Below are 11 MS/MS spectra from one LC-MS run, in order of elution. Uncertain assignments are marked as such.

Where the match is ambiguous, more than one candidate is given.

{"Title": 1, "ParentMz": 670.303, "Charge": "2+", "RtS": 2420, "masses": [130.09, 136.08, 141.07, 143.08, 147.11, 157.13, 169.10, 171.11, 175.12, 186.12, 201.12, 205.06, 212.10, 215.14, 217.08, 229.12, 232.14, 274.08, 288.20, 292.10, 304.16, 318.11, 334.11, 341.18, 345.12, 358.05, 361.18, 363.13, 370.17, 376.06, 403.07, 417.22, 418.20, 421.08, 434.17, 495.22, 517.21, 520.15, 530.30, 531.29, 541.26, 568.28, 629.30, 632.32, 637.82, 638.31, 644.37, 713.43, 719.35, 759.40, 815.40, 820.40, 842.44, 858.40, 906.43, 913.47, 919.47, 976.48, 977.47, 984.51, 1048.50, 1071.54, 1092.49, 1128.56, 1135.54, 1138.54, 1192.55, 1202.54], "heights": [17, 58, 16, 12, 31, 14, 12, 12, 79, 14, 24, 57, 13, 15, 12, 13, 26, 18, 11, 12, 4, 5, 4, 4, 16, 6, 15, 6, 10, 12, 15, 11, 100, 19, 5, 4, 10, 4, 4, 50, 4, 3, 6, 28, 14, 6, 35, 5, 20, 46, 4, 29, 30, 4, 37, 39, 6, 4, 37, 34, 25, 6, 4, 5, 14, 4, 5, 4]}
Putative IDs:
1. M(diox)GAAAM(ox)DLIGEGR [0.85]
2. none of these [0.15]
Modified residues: dioxidation on M1 and oxidation on M6
Backbone bonds with an ion: 10 of 12
Order taken from the database: M1-A3
Identified fragments: 175.12 [y1], 232.14 [y2], 361.18 [y3], 418.20 [y4], 531.29 [y5], 644.37 [y6], 759.40 [y7], 906.43 [y8], 977.47 [y9], 1048.50 [y10], 292.10 [b3], 363.13 [b4], 434.17 [b5], 842.44 [y8-CH4SO], 913.47 [y9-CH4SO], 984.51 [y10-CH4SO], 274.08 [b3-H2O], 345.12 [b4-H2O], 517.21 [b6-CH4SO], 858.40 [b9-CH4SO], 143.08 [AA internal], 171.11 [IG internal], 201.12 [DL-CO internal], 229.12 [DL internal], 334.11 [AM(ox)D internal]

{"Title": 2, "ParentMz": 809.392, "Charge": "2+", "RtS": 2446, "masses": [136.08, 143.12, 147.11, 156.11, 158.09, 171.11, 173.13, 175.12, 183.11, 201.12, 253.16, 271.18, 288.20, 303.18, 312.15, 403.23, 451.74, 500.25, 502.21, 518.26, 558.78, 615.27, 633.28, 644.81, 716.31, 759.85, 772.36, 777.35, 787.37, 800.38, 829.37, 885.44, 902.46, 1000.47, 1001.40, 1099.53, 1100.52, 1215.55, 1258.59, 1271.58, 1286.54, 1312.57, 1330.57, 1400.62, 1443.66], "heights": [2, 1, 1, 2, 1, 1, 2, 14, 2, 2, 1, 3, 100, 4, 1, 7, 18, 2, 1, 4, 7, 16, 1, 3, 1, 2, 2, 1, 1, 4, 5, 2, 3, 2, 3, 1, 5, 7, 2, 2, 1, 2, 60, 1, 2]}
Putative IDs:
1. GVNIKDASAQ(deam)DDDIR [0.30]
2. GVN(deam)IKDASAQDDDIR [0.30]
3. none of these [0.40]
Positional isomers that this scan does not fully resolve.
Identified fragments under the best match: 175.12 [y1], 288.20 [y2], 403.23 [y3], 518.26 [y4], 633.28 [y5], 1100.52 [b11], 1215.55 [b12], 1330.57 [b13], 1443.66 [b14], 158.09 [y1-NH3], 271.18 [y2-NH3], 500.25 [y4-H2O], 615.27 [y5-H2O], 1312.57 [b13-H2O], 800.38 [precursor-H2O 2+]

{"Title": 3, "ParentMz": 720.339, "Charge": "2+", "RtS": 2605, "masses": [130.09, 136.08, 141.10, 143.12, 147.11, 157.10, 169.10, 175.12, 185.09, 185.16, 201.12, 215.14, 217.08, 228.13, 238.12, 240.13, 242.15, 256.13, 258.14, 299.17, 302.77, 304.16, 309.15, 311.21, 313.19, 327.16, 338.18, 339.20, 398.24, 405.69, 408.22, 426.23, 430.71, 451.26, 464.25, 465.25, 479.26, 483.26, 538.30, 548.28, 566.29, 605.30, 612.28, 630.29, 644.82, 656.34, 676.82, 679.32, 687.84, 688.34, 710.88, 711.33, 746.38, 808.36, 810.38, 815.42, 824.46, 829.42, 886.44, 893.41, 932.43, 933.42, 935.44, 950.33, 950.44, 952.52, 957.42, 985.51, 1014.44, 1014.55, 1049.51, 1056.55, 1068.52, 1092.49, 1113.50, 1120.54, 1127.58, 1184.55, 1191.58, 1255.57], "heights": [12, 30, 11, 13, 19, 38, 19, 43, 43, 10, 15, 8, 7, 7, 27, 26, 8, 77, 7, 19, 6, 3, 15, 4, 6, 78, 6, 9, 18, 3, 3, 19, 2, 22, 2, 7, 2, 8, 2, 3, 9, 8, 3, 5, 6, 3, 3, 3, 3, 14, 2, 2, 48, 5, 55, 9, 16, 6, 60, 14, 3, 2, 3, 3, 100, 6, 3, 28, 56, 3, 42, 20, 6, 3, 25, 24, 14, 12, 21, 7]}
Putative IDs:
1. SPAAVGM(ox)PM(diox)DLFR [0.85]
2. none of these [0.15]
Modified residues: oxidation on M7 and dioxidation on M9
Backbone bonds with an ion: 8 of 12
Order taken from the database: P8-F12
Identified fragments: 175.12 [y1], 810.38 [y6], 405.69 [y6 2+], 957.42 [y7], 1014.44 [y8], 1113.50 [y9], 1184.55 [y10], 1255.57 [y11], 676.82 [y12 2+], 185.09 [b2], 256.13 [b3], 327.16 [b4], 426.23 [b5], 483.26 [b6], 630.29 [b7], 893.41 [y7-CH4SO], 950.44 [y8-CH4SO], 1049.51 [y9-CH4SO], 1120.54 [y10-CH4SO], 1191.58 [y11-CH4SO], 644.82 [y12-CH4SO 2+], 238.12 [b3-H2O], 309.15 [b4-H2O], 408.22 [b5-H2O], 465.25 [b6-H2O], 566.29 [b7-CH4SO], 612.28 [b7-H2O], 157.10 [a2], 228.13 [a3], 299.17 [a4], 398.24 [a5], 688.34 [precursor-CH4SO 2+], 711.33 [precursor-H2O 2+], 141.10 [PA-CO internal], 169.10 [PA internal], 240.13 [PAA internal], 242.15 [AAV internal], 339.20 [PAAV internal]

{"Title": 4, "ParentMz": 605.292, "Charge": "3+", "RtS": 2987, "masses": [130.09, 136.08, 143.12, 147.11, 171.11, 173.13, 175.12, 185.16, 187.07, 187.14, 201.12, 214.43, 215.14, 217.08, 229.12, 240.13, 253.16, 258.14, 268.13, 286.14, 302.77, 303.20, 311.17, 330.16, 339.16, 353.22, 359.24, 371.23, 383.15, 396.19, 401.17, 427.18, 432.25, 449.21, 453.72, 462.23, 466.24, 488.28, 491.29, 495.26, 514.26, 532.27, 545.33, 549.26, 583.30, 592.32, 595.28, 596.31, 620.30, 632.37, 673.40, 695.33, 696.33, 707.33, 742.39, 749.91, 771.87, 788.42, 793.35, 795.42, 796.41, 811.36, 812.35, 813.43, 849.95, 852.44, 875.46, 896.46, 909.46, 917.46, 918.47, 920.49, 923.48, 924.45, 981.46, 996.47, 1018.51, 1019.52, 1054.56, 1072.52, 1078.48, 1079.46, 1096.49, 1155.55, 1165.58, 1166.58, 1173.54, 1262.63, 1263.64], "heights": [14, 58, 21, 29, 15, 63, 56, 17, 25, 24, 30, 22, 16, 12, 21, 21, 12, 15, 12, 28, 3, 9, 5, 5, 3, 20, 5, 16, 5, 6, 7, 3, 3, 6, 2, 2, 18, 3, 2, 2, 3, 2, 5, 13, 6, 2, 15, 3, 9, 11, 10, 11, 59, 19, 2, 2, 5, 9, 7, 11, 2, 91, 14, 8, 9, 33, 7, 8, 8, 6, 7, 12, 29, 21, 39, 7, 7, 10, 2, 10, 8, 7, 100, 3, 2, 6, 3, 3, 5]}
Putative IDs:
1. SISM(ox)N(deam)PFTEDGKEALR picked at isotope +2 [0.75]
2. SISM(ox)NPFTEDGKEALR picked at isotope +3 [0.15]
The extra dalton could be deamidation or an isotope peak.
Identified fragments under the best match: 175.12 [y1], 359.24 [y3], 488.28 [y4], 673.40 [y6], 788.42 [y7], 917.46 [y8], 1018.51 [y9], 1165.58 [y10], 583.30 [y10 2+], 1262.63 [y11], 201.12 [b2], 173.13 [a2], 918.47 [y8 13C], 1019.52 [y9 13C], 1166.58 [y10 13C], 1263.64 [y11 13C]

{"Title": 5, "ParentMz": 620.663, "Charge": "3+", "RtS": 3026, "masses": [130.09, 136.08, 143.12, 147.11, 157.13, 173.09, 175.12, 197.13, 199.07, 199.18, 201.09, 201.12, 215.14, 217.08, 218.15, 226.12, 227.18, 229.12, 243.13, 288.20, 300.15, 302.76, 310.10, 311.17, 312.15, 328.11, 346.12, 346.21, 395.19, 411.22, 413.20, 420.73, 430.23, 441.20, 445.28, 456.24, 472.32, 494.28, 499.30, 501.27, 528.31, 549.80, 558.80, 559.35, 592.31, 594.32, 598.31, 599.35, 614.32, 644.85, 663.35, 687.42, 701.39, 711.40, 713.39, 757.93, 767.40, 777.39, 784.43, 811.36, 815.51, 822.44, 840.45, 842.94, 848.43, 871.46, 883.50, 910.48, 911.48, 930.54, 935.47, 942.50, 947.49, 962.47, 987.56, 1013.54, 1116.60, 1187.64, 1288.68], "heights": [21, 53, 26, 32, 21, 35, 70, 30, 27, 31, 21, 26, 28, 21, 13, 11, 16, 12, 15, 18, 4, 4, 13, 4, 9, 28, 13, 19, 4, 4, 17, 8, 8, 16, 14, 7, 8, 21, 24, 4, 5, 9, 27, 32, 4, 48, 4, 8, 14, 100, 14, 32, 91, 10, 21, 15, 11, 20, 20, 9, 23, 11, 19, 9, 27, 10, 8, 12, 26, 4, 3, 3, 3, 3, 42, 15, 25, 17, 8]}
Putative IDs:
1. Q(deam)SQ(deam)ILTAEGDKQSAILR [0.99]
Modified residues: deamidation on Q1 and deamidation on Q3
Backbone bonds with an ion: 14 of 16
Order taken from the database: Q1-S2, A14-I15
Identified fragments: 175.12 [y1], 288.20 [y2], 472.32 [y4], 559.35 [y5], 687.42 [y6], 815.51 [y7], 930.54 [y8], 987.56 [y9], 494.28 [y9 2+], 1116.60 [y10], 558.80 [y10 2+], 1187.64 [y11], 594.32 [y11 2+], 1288.68 [y12], 644.85 [y12 2+], 701.39 [y13 2+], 757.93 [y14 2+], 217.08 [b2], 346.12 [b3], 549.80 [y10-H2O 2+], 199.07 [b2-H2O], 328.11 [b3-H2O], 441.20 [b4-H2O], 173.09 [TA internal], 197.13 [LT-H2O internal], 199.18 [IL-CO internal], 201.09 [AE internal], 215.14 [LT internal], 227.18 [IL internal], 243.13 [Q(deam)I internal]

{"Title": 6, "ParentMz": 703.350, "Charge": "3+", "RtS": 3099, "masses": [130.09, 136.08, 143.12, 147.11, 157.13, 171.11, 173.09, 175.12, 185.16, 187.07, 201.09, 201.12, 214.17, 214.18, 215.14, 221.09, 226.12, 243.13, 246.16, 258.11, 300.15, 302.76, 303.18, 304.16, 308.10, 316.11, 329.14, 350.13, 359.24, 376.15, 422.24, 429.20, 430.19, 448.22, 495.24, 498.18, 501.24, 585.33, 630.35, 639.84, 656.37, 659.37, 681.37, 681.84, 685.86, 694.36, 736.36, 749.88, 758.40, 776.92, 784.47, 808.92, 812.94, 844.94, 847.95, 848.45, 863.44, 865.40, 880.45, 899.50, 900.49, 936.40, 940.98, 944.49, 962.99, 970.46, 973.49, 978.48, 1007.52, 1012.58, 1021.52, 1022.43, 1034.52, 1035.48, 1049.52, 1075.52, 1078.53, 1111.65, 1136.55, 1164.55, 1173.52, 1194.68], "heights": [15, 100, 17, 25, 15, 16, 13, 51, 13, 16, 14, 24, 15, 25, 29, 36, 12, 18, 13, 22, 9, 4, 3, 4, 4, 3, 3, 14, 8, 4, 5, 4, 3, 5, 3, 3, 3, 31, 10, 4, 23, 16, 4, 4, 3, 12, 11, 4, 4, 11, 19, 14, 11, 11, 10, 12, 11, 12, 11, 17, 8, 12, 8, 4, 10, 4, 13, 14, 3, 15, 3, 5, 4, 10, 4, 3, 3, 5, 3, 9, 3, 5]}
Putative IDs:
1. YGQ(deam)AATQQ(deam)M(ox)VLDKAPEIAR [0.70]
2. YGQ(deam)AATQ(deam)QM(ox)VLDKAPEIAR [0.20]
3. none of these [0.10]
Positional isomers that this scan does not fully resolve.
Identified fragments under the best match: 175.12 [y1], 246.16 [y2], 359.24 [y3], 585.33 [y5], 656.37 [y6], 784.47 [y7], 899.50 [y8], 1012.58 [y9], 1111.65 [y10], 694.36 [y12 2+], 758.40 [y13 2+], 808.92 [y14 2+], 221.09 [b2], 350.13 [b3], 1194.68 [y11-CH4SO], 685.86 [y12-NH3 2+], 749.88 [y13-NH3 2+], 776.92 [y14-CH4SO 2+], 258.11 [GQ(deam)A internal], 329.14 [GQ(deam)AA internal], 430.19 [ATQQ(deam) internal], 136.08 [imm(Y)]

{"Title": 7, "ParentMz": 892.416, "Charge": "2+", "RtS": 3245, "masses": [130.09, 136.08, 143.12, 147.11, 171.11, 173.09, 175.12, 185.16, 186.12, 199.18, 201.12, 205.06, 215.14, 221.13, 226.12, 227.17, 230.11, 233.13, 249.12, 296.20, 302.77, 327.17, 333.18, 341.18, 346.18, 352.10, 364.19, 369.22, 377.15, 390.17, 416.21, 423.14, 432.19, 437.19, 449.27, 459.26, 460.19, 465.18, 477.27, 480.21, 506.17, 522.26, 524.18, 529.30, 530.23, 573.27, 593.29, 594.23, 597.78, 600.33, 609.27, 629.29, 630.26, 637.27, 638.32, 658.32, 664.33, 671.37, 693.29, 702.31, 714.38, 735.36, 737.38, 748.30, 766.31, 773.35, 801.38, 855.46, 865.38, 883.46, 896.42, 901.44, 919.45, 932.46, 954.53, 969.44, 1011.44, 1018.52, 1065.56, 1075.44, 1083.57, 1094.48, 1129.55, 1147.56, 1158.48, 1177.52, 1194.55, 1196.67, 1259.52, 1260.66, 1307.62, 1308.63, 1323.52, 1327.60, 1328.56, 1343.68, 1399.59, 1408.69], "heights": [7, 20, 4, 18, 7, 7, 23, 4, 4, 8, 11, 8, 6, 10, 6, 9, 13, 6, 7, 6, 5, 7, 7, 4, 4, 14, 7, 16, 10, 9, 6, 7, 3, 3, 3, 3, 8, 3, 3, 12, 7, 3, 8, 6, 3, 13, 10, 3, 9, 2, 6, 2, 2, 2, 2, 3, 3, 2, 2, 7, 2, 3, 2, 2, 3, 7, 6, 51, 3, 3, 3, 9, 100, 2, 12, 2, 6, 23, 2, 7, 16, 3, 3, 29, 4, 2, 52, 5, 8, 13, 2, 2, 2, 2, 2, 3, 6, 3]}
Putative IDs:
1. TAGMM(diox)IEVPSAALM(ox)ADK [0.70]
2. TAGM(diox)MIEVPSAALM(ox)ADK [0.15]
Positional isomers that this scan does not fully resolve.
Identified fragments under the best match: 147.11 [y1], 333.18 [y3], 480.21 [y4], 593.29 [y5], 664.33 [y6], 735.36 [y7], 919.45 [y9], 1018.52 [y10], 1147.56 [y11], 1260.66 [y12], 173.09 [b2], 230.11 [b3], 524.18 [b5], 637.27 [b6], 766.31 [b7], 865.38 [b8], 130.09 [y1-NH3], 416.21 [y4-CH4SO], 529.30 [y5-CH4SO], 600.33 [y6-CH4SO], 671.37 [y7-CH4SO], 855.46 [y9-CH4SO], 901.44 [y9-H2O], 954.53 [y10-CH4SO], 1083.57 [y11-CH4SO], 1129.55 [y11-H2O], 506.17 [b5-H2O], 748.30 [b7-H2O], 609.27 [a6], 327.17 [PSAA internal], 352.10 [GMM(diox) internal], 423.14 [AGMM(diox) internal], 465.18 [GMM(diox)I internal]

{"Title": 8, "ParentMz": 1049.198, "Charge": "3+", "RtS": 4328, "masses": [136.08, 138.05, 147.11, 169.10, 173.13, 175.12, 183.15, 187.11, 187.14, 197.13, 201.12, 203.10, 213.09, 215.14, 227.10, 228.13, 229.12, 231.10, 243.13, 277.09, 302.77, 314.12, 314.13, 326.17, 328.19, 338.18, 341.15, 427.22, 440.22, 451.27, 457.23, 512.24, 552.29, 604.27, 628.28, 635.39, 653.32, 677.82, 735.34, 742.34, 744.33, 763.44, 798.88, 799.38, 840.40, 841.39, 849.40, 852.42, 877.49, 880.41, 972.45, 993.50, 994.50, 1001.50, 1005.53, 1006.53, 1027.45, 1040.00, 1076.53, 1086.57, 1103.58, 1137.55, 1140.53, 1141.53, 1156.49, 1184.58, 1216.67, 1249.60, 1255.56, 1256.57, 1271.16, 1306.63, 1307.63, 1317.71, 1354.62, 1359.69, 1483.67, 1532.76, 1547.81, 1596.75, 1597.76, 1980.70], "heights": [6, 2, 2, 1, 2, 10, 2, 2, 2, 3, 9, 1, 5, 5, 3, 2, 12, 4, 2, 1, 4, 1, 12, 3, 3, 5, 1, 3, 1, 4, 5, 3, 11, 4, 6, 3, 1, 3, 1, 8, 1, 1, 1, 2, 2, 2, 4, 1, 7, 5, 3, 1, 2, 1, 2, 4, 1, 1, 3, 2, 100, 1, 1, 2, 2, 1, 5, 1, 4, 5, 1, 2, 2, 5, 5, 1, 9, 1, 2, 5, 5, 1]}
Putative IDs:
1. DIVEM(ox)PDRPADVEITETIPENQALIYR picked at isotope +2 [0.99]
Modified residues: oxidation on M5
Backbone bonds with an ion: 21 of 26
Order taken from the database: D1-I2, P6-R8, P9-A10, A23-L24
Identified fragments: 175.12 [y1], 338.18 [y2], 451.27 [y3], 635.39 [y5], 763.44 [y6], 877.49 [y7], 1006.53 [y8], 1103.58 [y9], 552.29 [y9 2+], 1216.67 [y10], 1317.71 [y11], 1547.81 [y13], 1086.57 [y19 2+], 229.12 [b2], 328.19 [b3], 457.23 [b4], 604.27 [b5], 972.45 [b8], 1140.53 [b10], 1255.56 [b11], 628.28 [b11 2+], 1354.62 [b12], 677.82 [b12 2+], 1483.67 [b13], 742.34 [b13 2+], 1596.75 [b14], 798.88 [b14 2+], 849.40 [b15 2+], 1076.53 [b10-CH4SO], 1532.76 [b14-CH4SO], 840.40 [b15-H2O 2+], 201.12 [a2], 169.10 [PA internal], 187.14 [IT-CO internal], 197.13 [IT-H2O internal], 203.10 [TE-CO internal], 213.09 [PD internal], 215.14 [IT internal], 227.10 [PE internal], 231.10 [TE internal], 243.13 [EI internal], 277.09 [EM(ox) internal], 341.15 [PEN internal], 512.24 [PADVE internal], 653.32 [PENQAL internal], 136.08 [imm(Y)], 799.38 [b14 2+ 13C], 1141.53 [b10 13C], 1256.57 [b11 13C], 1597.76 [b14 13C]

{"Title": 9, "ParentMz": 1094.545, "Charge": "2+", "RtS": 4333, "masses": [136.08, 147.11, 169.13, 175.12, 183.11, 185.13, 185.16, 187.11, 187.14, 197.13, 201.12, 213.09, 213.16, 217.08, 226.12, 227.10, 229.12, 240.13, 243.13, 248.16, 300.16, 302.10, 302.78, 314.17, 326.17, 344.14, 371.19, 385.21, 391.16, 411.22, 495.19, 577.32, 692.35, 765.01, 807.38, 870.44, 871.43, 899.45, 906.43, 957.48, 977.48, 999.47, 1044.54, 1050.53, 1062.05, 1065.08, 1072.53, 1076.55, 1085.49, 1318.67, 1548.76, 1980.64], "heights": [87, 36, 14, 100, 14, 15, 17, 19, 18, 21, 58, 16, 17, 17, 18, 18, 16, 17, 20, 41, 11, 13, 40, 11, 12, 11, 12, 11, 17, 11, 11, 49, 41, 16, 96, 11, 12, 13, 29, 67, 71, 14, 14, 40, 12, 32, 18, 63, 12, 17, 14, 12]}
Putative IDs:
1. AALEQ(deam)GADIEIVAVN(deam)DLTDTK [0.90]
Modified residues: deamidation on Q5 and deamidation on N15
Backbone bonds with an ion: 11 of 20
Order taken from the database: A1-E4, Q5-I9, L17-D19
Identified fragments: 147.11 [y1], 248.16 [y2], 577.32 [y5], 692.35 [y6], 807.38 [y7], 906.43 [y8], 977.48 [y9], 1076.55 [y10], 1318.67 [y12], 385.21 [b4], 999.47 [b10], 1050.53 [y20-NH3 2+], 300.16 [ADI internal], 314.17 [ALE internal], 344.14 [N(deam)DL internal]

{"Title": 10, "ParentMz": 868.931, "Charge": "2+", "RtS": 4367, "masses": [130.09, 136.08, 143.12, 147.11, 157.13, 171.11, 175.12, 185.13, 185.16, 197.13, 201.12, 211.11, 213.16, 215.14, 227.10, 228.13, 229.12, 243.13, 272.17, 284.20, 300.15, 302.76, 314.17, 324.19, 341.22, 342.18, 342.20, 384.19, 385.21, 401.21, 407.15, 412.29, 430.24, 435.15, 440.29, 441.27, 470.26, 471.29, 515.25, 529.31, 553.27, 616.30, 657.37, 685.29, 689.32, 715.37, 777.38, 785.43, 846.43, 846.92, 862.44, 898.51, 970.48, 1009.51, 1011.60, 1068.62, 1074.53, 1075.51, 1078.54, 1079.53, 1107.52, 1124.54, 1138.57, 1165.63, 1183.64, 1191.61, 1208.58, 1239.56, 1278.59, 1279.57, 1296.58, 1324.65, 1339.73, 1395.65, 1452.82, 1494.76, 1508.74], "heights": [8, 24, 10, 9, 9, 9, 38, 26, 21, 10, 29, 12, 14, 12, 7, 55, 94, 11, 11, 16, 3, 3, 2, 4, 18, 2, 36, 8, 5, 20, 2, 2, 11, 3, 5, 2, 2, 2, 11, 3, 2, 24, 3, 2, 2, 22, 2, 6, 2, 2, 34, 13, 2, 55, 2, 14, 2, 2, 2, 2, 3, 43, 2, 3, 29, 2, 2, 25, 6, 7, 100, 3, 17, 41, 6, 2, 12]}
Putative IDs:
1. VQLVGDDFFVTNPER picked at isotope +1 [0.50]
2. VQ(deam)LVGDDFFVTNPER [0.20]
3. VQ(deam)IVGDDFFVTNPER [0.20]
Identified fragments under the best match: 175.12 [y1], 401.21 [y3], 515.25 [y4], 616.30 [y5], 715.37 [y6], 862.44 [y7], 1009.51 [y8], 1124.54 [y9], 1239.56 [y10], 1296.58 [y11], 1395.65 [y12], 1508.74 [y13], 228.13 [b2], 341.22 [b3], 440.29 [b4], 384.19 [y3-NH3], 1107.52 [y9-NH3], 689.32 [y12-H2O 2+], 211.11 [b2-NH3], 324.19 [b3-NH3], 412.29 [a4], 185.16 [LV-CO internal], 201.12 [VT internal], 213.16 [LV internal], 227.10 [PE internal], 385.21 [LVGD internal], 435.15 [GDDF internal]

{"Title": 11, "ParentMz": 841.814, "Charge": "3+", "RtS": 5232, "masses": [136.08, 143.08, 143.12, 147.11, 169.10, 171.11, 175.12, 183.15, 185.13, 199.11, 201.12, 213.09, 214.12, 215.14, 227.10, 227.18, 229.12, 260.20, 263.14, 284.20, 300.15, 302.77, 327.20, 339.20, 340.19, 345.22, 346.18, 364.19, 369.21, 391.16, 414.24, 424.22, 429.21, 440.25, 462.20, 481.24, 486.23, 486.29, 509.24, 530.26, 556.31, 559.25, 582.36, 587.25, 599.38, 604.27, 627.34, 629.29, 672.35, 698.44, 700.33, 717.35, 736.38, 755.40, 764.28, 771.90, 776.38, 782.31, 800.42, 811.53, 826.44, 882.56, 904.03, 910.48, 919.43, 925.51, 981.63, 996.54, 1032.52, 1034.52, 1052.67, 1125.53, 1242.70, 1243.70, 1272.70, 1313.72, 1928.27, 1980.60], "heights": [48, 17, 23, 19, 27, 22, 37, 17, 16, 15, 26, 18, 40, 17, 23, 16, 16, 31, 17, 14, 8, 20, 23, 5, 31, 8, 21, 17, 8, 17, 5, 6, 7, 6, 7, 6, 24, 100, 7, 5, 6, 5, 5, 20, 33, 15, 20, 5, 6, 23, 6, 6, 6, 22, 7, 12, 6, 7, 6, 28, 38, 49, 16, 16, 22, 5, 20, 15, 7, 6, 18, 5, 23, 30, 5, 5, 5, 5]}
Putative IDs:
1. AAALNM(diox)IPTKTGAAQAVALVLPELK [0.90]
Modified residues: dioxidation on M6
Backbone bonds with an ion: 15 of 24
Order taken from the database: N5-M6, P8-A14, P22-E23
Identified fragments: 147.11 [y1], 260.20 [y2], 486.29 [y4], 599.38 [y5], 698.44 [y6], 811.53 [y7], 882.56 [y8], 981.63 [y9], 1052.67 [y10], 904.03 [y18 2+], 143.08 [b2], 214.12 [b3], 327.20 [b4], 604.27 [b6], 717.35 [b7], 672.35 [b14 2+], 736.38 [b15 2+], 771.90 [b16 2+], 424.22 [b5-NH3], 587.25 [b6-NH3], 700.33 [b7-NH3], 284.20 [VAL internal], 340.19 [LPE internal], 391.16 [LNM(diox) internal], 462.20 [ALNM(diox) internal], 556.31 [PTKTGA internal]

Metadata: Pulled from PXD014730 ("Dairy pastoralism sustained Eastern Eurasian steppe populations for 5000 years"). Ancient dental calculus from individuals at archaeological sites in the Eastern Eurasian steppe was analysed by shotgun proteomics to detect dietary milk proteins. The aim was to date the onset of ruminant and horse dairying across about 5000 years. Sample conditions: organism: Homo sapiens (ancient); material: dental calculus; extract: demineralized, SP3 protein extraction. The digestion used trypsin. The experiment used Q Exactive as its mass spectrometer.